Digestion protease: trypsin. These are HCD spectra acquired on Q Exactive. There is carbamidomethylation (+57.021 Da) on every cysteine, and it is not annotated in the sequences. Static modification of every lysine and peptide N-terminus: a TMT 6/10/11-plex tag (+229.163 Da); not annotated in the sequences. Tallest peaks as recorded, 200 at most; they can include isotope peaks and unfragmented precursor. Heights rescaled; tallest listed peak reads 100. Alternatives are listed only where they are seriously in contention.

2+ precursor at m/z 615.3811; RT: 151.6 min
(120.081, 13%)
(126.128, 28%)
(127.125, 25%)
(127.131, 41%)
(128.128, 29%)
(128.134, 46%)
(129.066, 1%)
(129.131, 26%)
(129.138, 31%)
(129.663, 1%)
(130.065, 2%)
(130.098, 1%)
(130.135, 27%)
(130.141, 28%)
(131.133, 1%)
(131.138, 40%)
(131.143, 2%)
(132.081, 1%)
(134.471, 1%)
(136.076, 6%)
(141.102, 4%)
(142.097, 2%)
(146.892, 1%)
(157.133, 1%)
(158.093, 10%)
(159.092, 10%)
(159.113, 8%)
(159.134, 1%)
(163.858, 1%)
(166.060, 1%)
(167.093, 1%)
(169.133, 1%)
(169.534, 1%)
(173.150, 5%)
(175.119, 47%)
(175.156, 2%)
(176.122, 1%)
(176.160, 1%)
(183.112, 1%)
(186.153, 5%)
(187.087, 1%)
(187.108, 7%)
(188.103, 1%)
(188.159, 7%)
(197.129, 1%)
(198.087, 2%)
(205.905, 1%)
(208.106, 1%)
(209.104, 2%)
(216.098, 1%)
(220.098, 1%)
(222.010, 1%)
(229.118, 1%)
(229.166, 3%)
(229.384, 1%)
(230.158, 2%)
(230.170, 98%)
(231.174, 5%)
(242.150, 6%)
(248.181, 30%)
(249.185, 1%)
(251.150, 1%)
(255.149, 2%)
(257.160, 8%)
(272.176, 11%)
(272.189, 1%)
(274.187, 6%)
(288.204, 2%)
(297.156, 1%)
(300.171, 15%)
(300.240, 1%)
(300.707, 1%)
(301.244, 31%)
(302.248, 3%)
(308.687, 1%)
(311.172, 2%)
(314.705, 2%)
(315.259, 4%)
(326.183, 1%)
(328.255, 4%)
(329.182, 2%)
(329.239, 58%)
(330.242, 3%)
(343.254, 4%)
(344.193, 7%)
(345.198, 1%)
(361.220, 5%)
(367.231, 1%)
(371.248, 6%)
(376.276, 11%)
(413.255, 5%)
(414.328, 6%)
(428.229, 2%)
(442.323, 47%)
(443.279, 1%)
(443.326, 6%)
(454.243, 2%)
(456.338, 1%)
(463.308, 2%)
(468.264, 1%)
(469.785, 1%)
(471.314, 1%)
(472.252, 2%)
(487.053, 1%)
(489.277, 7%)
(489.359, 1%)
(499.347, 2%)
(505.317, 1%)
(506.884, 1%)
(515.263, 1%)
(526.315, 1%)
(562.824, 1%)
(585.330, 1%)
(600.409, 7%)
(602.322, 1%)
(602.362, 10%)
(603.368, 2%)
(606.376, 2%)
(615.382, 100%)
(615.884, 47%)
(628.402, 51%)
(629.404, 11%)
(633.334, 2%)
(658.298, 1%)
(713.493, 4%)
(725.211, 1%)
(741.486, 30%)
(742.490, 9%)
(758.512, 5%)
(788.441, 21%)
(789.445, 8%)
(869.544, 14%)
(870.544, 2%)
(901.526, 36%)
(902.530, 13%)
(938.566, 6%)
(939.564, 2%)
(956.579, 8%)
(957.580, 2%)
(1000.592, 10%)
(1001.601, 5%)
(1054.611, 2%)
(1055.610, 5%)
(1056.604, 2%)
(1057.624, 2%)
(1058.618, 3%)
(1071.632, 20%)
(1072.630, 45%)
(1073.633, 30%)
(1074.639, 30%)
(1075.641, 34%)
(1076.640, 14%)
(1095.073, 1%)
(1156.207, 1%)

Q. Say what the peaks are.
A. 175.119 y_1, 274.187 y_2, 361.220 y_3, 489.277 y_4, 602.362 y_5, 788.441 y_6, 901.526 y_7, 329.239 b_1, 442.323 b_2, 628.402 b_3, 741.486 b_4, 869.544 b_5, 956.579 b_6, 158.093 y_1-NH3, 257.160 y_2-NH3, 344.193 y_3-NH3, 472.252 y_4-NH3, 585.330 y_5-NH3, 938.566 b_6-H2O, 301.244 a_1, 414.328 a_2, 600.409 a_3, 713.493 a_4, 606.376 precursor-H2O++, 615.382 precursor++, 159.113 int SV-CO, 187.108 int SV, 188.103 int QS-CO, 198.087 int QS-H2O, 216.098 int QS, 242.150 int LQ, 272.176 int IW-CO, 300.171 int IW, 311.172 int LQS-H2O, 329.182 int LQS, 413.255 int IWL, 428.229 int WLQ, 515.263 int WLQS, 159.092 W immonium, 230.170 cleaved tag, 126.128 reporter ion, 127.125 reporter ion, 127.131 reporter ion, 128.128 reporter ion, 128.134 reporter ion, 129.131 reporter ion, 129.138 reporter ion, 130.135 reporter ion, 130.141 reporter ion, 131.133 reporter ion, 131.138 reporter ion, 131.143 reporter ion, 176.122 y_1 isotope, 231.174 cleaved tag isotope, 302.248 a_1 isotope, 330.242 b_1 isotope, 345.198 y_3-NH3 isotope, 443.326 b_2 isotope, 603.368 y_5 isotope, 615.884 precursor++ isotope, 629.404 b_3 isotope, 742.490 b_4 isotope, 789.445 y_6 isotope, 870.544 b_5 isotope, 902.530 y_7 isotope, 939.564 b_6-H2O isotope, 957.580 b_6 isotope

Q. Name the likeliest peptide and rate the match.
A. VIWLQSVR
Probability correct: 99%

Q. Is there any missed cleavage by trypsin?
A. None were missed.

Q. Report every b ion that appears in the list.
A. b1, b2, b3, b4, b5 and b6.